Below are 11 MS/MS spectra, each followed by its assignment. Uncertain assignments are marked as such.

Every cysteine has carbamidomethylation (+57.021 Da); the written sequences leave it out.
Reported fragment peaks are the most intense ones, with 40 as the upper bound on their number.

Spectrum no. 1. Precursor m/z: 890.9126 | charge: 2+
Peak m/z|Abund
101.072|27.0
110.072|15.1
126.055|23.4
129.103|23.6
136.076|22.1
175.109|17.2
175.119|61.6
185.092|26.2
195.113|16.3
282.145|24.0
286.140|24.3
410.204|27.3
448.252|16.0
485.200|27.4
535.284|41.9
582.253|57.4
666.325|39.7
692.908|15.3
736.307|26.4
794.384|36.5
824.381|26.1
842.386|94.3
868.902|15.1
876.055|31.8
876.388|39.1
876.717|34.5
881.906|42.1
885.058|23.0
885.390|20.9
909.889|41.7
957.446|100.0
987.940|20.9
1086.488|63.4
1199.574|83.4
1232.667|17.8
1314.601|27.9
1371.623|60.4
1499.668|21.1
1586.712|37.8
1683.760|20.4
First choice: PPSQGDLEYQMSTTAR 99%
PTMs: none
Share of listed intensity explained: 74%
From protein: Junction plakoglobin (JUP, P14923)
Taxon: Homo sapiens
Order not fixed by the main ion series: T13-A15
Fragment matches: y1 175.119 | y4 448.252 | y5 535.284 | y6 666.325 | y7 794.384 | y8 957.446 | y9 1086.488 | y10 1199.574 | y11 1314.601 | y12 1371.623 | y13 1499.668 | y14 1586.712 | y15 1683.760 | y15^2+ 842.386 | b2 195.113 | b3 282.145 | b4 410.204 | b6 582.253 | b8 824.381 | p-18^2+ 881.906 | int(PS) 185.092 | int(GDL) 286.140 | int(PSQGD) 485.200 | Q immonium 101.072 | Y immonium 136.076

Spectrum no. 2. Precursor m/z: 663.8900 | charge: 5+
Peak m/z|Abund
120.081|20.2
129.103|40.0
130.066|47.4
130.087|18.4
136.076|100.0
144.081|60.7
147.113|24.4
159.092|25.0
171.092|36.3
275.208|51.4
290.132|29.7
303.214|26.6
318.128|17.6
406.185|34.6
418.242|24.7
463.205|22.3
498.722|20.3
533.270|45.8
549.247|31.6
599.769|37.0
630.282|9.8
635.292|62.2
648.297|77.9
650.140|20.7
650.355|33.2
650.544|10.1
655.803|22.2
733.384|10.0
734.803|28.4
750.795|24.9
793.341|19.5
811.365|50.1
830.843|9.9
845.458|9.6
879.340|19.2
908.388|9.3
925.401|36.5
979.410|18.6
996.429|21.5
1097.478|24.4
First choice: (ac)-KYESCTSAGRSDGKMWCATTANYDDDRK 90%
PTMs: acetylation on the N-terminus
Share of listed intensity explained: 67%
From protein: 72 kDa type IV collagenase (MMP2, P08253)
Taxon: Homo sapiens
Order not fixed by the main ion series: K1-S11, D12-A18
Fragment matches: y1 147.113 | y2 303.214 | y3 418.242 | y4 533.270 | y5 648.297 | y6 811.365 | y6^2+ 406.185 | y7 925.401 | y7^2+ 463.205 | y8 996.429 | y8^2+ 498.722 | y9 1097.478 | y9^2+ 549.247 | y10^2+ 599.769 | b11^2+ 635.292 | y1-18 129.103 | y1-17 130.087 | y5-18 630.282 | y6-18 793.341 | y7-17 908.388 | y8-17 979.410 | int(MW-28) 290.132 | int(MW) 318.128 | Y immonium 136.076 | W immonium 159.092

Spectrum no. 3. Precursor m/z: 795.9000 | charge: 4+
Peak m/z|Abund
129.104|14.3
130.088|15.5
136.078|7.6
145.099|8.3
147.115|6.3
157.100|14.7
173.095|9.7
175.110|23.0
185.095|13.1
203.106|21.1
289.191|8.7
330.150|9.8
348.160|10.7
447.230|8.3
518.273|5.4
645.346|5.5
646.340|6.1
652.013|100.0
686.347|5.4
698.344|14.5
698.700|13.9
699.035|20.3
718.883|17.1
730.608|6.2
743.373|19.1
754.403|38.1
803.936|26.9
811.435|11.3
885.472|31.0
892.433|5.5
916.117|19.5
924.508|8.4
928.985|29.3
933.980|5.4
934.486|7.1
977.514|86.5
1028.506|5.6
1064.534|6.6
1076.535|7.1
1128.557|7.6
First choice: (carb)-IIANDQGNRTTPSYVAFTDTERLIGDAAK 90%
PTMs: carbamylation on the N-terminus
Share of listed intensity explained: 73%
Order not fixed by the main ion series: I2-T11, T18-D26
Fragment matches: y1 147.115 | y3 289.191 | y3^2+ 145.099 | y12^2+ 645.346 | y13^2+ 718.883 | y14^2+ 754.403 | y15^2+ 803.936 | y16^2+ 885.472 | y17^2+ 928.985 | y18^2+ 977.514 | y18^3+ 652.013 | b1 157.100 | y1-17 130.088 | a1 129.104 | int(TT-28) 175.110 | int(PS) 185.095 | int(TT) 203.106 | int(PSY-18) 330.150 | int(PSY) 348.160 | int(PSYV) 447.230 | Y immonium 136.078

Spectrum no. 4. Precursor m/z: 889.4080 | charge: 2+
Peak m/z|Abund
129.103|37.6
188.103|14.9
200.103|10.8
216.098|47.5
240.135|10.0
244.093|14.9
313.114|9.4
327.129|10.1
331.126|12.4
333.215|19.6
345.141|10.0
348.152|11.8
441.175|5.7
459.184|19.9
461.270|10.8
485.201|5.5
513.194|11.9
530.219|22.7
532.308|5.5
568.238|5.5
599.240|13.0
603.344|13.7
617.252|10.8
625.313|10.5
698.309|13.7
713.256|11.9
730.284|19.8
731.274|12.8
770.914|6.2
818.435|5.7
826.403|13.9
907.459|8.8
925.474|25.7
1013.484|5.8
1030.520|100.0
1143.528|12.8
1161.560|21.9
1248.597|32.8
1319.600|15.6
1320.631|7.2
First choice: NTDQASMPDNTAAQKVS 99%
PTMs: none
Share of listed intensity explained: 70%
From protein: Myosin-9 (MYH9, P35579)
Taxon: Homo sapiens
Order not fixed by the main ion series: N1-T2, P8-D9, N10-T11, K15-S17
Fragment matches: y3 333.215 | y4 461.270 | y5 532.308 | y6 603.344 | y8 818.435 | y10 1030.520 | y11 1161.560 | y12 1248.597 | b2 216.098 | b3 331.126 | b4 459.184 | b5 530.219 | b6 617.252 | y10-17 1013.484 | b3-18 313.114 | b4-18 441.175 | b5-17 513.194 | b6-18 599.240 | b7-18 730.284 | b7-17 731.274 | a2 188.103 | int(QA) 200.103 | int(DQ) 244.093 | int(PDN) 327.129 | int(TDQ) 345.141

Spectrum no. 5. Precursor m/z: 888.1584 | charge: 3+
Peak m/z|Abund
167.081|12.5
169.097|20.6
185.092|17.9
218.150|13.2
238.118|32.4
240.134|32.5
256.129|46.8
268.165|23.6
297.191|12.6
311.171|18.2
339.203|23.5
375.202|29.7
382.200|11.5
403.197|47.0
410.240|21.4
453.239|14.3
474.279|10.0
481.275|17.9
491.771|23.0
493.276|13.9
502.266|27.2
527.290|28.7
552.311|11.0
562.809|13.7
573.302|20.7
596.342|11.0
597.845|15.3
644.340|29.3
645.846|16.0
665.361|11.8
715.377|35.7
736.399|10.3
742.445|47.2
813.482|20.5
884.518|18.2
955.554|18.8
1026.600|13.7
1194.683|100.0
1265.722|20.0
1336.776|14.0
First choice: PSAFVAAAPVAAATTAAPAAAAAPAKVEAK 99%
PTMs: none
Share of listed intensity explained: 79%
From protein: Large ribosomal subunit protein uL10 (RPLP0, P05388)
Taxon: Homo sapiens
Order not fixed by the main ion series: P1-S2, P9-A16, P18-A19, P24-E28, A29-K30
Fragment matches: y2 218.150 | y7 742.445 | y8 813.482 | y9 884.518 | y10 955.554 | y11 1026.600 | y13 1194.683 | y13^2+ 597.845 | y14 1265.722 | b2 185.092 | b3 256.129 | b4 403.197 | b5 502.266 | b6 573.302 | b7 644.340 | b8 715.377 | b2-18 167.081 | b3-18 238.118 | a4 375.202 | int(AP) 169.097 | int(AAP) 240.134 | int(APV) 268.165 | int(PAK) 297.191 | int(AAAP) 311.171 | int(AAPV) 339.203 | int(PVAAA) 410.240 | int(PAKVEA) 596.342

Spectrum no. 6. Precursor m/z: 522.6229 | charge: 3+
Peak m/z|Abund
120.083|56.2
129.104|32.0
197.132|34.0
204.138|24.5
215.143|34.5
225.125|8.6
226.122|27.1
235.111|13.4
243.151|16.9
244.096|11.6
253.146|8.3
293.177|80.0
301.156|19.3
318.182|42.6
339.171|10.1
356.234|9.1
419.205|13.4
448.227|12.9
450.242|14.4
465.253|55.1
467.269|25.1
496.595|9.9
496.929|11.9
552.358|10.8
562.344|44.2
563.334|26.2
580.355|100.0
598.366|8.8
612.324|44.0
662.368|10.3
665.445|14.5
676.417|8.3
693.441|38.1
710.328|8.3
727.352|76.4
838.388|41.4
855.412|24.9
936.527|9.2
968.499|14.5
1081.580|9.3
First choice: KVQKLLQDFFNGK selected as M+1 80%; alternatively KVQ(deam)KLLQDFFNGK 10%
Deamidation and a 13C precursor both add about 1 Da.
From protein: Heat shock 70 kDa protein 6 (HSPA6, P17066)
Taxon: Homo sapiens
Fragment matches, taking the likeliest candidate: y2 204.138 | y3 318.182 | y4 465.253 | y5 612.324 | y6 727.352 | y7 855.412 | y8 968.499 | y9 1081.580 | b3 356.234 | y1-18 129.104 | y3-17 301.156 | y4-17 448.227 | y6-17 710.328 | y7-17 838.388 | y7-18^2+ 419.205 | int(QD) 244.096 | F immonium 120.083

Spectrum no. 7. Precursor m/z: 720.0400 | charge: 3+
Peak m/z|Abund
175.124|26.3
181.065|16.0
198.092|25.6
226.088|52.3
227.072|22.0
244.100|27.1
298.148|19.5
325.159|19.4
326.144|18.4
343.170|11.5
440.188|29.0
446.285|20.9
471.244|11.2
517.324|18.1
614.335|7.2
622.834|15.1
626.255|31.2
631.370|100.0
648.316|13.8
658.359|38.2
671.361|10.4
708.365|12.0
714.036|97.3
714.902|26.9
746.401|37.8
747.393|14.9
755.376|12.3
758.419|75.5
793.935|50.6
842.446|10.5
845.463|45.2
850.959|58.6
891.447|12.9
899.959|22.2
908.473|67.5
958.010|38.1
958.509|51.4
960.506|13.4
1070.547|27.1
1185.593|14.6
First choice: QDVDNASLARLDLERKVES 90%
PTMs: none
Share of listed intensity explained: 47%
From protein: Vimentin (VIM, P08670)
Taxon: Homo sapiens
Order not fixed by the main ion series: Q1-D2, R10-L13, E14-S19
Fragment matches: y6 747.393 | y10^2+ 622.834 | y11^2+ 658.359 | y12^2+ 714.902 | y13^2+ 758.419 | y14^2+ 793.935 | y15^2+ 850.959 | y16^2+ 908.473 | y17^2+ 958.010 | y10-17^2+ 614.335 | y15-17^2+ 842.446 | y16-17^2+ 899.959 | p-18^3+ 714.036 | y17^2+ isotope 958.509

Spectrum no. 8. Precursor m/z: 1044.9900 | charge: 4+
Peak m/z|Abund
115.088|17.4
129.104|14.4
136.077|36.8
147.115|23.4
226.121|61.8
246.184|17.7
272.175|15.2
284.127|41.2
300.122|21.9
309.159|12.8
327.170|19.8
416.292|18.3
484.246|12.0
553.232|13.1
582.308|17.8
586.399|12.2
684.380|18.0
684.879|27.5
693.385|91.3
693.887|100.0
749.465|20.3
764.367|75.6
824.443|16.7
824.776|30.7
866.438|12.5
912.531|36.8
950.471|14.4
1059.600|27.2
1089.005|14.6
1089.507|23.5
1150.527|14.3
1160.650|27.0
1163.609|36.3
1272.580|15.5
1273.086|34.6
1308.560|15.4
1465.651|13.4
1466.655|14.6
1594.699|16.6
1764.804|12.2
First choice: EMTKNQVSLTCLVKGFYPSDIAVEWESNGQPENNYK selected as M+1 30%; alternatively EMTKN(deam)QVSLTCLVKGFYPSDIAVEWESNGQPENNYK 20%; alternatively EMTKNQ(deam)VSLTCLVKGFYPSDIAVEWESNGQPENNYK 10%
Fragment matches, taking the likeliest candidate: y1 147.115 | y6 764.367 | y10 1150.527 | y12 1465.651 | y13 1594.699 | y15 1764.804 | y19^2+ 1089.005 | y22^2+ 1272.580 | y1-18 129.104 | int(PSD) 300.122 | int(PSDIA) 484.246 | Y immonium 136.077 | y19^2+ isotope 1089.507 | y22^2+ isotope 1273.086 | y12 isotope 1466.655

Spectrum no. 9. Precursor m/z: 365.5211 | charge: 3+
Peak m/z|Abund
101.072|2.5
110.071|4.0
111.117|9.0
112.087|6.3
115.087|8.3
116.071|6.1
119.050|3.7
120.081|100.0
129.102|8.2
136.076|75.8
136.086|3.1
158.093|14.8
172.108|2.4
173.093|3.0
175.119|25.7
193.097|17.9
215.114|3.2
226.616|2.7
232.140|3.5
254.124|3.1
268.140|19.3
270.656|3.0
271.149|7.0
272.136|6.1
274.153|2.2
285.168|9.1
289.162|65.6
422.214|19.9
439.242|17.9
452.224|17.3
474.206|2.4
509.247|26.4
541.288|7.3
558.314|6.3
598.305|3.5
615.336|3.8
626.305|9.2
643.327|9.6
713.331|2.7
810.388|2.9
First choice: QRPGFGYGGR 99%
PTMs: none
Share of listed intensity explained: 83%
From protein: Myelin basic protein (MBP, P02686)
Taxon: Homo sapiens
Order not fixed by the main ion series: Q1-R2
Fragment matches: y1 175.119 | y2 232.140 | y3 289.162 | y4 452.224 | y4^2+ 226.616 | y5 509.247 | y7 713.331 | y8 810.388 | b2 285.168 | b4 439.242 | b6 643.327 | y1-17 158.093 | y2-17 215.114 | y3-18 271.149 | y3-17 272.136 | b2-17 268.140 | b4-17 422.214 | b6-17 626.305 | a1 101.072 | a6 615.336 | R-17 immonium 112.087 | F immonium 120.081 | Y immonium 136.076

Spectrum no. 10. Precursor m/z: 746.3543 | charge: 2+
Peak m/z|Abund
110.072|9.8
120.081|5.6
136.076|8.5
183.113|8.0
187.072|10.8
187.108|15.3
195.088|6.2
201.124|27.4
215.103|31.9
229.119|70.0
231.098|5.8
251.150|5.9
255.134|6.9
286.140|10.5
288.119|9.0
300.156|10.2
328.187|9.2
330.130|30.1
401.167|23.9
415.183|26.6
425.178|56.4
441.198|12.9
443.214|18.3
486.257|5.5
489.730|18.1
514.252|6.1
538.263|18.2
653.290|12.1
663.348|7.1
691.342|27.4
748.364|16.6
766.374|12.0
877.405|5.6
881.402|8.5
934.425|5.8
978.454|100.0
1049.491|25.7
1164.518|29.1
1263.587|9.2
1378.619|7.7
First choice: IDVDAPDIDIHGPD 99%
PTMs: none
Share of listed intensity explained: 89%
From protein: Neuroblast differentiation-associated protein AHNAK (AHNAK, Q09666)
Taxon: Homo sapiens
Order not fixed by the main ion series: P13-D14
Fragment matches: y2 231.098 | y3 288.119 | y4 425.178 | y5 538.263 | y6 653.290 | y7 766.374 | y8 881.402 | y9 978.454 | y9^2+ 489.730 | y10 1049.491 | y11 1164.518 | y12 1263.587 | y13 1378.619 | b2 229.119 | b3 328.187 | b4 443.214 | b5 514.252 | y7-18 748.364 | a2 201.124 | a5 486.257 | int(DA) 187.072 | int(DV-28) 187.108 | int(HG) 195.088 | int(DV) 215.103 | int(IH) 251.150 | int(VDA) 286.140 | int(DVD) 330.130 | int(DVDA) 401.167 | int(PDID) 441.198 | int(PDIDIH) 691.342 | H immonium 110.072

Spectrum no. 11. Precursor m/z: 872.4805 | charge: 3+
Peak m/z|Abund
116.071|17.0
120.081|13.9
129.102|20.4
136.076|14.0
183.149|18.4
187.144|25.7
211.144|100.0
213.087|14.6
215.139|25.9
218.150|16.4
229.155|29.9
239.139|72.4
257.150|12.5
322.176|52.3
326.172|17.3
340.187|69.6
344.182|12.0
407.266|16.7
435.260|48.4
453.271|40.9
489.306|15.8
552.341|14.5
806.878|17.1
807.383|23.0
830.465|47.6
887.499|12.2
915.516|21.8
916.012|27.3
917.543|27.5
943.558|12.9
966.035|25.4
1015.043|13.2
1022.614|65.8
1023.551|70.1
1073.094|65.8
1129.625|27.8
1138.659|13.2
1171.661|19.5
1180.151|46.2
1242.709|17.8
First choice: (ac)-TLTIVDTGIGMTKADLINNLGTIAK 50%; alternatively (ac)-TLTLVDTGIGMTKADLINNLGTIAK 50%
Leucine and isoleucine cannot be told apart here.
Fragment matches, taking the likeliest candidate: y2 218.150 | y5 489.306 | y9 943.558 | y11 1171.661 | y12 1242.709 | y18^2+ 915.516 | y19^2+ 966.035 | y20^2+ 1023.551 | y21^2+ 1073.094 | y22^2+ 1129.625 | y23^2+ 1180.151 | b2 257.150 | y1-18 129.102 | y20-17^2+ 1015.043 | b2-18 239.139 | b3-18 340.187 | b4-18 453.271 | b5-18 552.341 | a1 116.071 | a2 229.155 | int(LT-28) 187.144 | int(LT) 215.139 | y18^2+ isotope 916.012

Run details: Sample species: Homo sapiens. Fragmentation was carried out by HCD.